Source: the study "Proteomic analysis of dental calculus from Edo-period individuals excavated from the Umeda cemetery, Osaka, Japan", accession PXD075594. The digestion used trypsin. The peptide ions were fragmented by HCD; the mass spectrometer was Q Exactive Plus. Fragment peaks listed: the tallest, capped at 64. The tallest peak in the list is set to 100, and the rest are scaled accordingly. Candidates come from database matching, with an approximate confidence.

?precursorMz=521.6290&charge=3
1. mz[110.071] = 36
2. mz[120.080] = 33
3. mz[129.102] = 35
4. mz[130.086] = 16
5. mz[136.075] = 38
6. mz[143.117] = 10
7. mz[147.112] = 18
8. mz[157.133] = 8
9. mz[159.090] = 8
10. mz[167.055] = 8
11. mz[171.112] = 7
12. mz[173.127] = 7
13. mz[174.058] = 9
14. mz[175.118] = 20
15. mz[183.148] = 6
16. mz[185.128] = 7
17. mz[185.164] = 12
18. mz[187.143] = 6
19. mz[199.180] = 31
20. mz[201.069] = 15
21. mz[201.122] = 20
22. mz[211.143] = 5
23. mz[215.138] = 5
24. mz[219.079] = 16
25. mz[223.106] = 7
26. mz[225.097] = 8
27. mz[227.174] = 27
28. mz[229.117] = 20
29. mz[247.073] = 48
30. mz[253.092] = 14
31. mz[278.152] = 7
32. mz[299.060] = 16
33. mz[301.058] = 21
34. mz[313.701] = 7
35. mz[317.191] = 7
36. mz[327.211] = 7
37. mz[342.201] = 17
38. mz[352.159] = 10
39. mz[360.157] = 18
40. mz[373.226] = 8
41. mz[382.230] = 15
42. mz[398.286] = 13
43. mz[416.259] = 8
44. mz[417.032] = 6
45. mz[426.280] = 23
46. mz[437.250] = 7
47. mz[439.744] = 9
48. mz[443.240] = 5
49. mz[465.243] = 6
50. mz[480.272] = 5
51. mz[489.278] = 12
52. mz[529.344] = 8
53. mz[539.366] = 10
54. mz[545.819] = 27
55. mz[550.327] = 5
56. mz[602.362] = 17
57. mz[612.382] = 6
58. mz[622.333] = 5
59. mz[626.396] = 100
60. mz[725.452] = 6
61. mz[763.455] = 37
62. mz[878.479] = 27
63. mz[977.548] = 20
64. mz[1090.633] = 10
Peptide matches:
1) MDILLVDHPLVAAR 0.99
Theoretical neutral mass: 1561.8650 Da
Cleavages seen: 11 of 13
Neutral mass: 1561.865 Da
Stretches of unproven order: M1-D2
Explained peaks: 110.071 Imm-H, 143.117 internal VA-28, 171.112 internal VA, 175.118 y1, 183.148 internal PL-28, 199.180 internal IL-28, 201.122 internal DI-28, 211.143 internal PL, 219.079 a2, 225.097 internal DH-28, 227.174 internal IL, 229.117 internal DI, 247.073 b2, 253.092 internal DH, 313.701 y6^2+, 317.191 y3, 342.201 internal DIL, 352.159 internal VDH, 360.157 b3, 382.230 y7^2+, 416.259 y4, 439.744 y8^2+, 465.243 internal LVDH, 480.272 y9-18^2+, 489.278 y9^2+, 529.344 y5, 545.819 y10^2+, 602.362 y11^2+, 626.396 y6, 763.455 y7, 878.479 y8, 977.548 y9, 1090.633 y10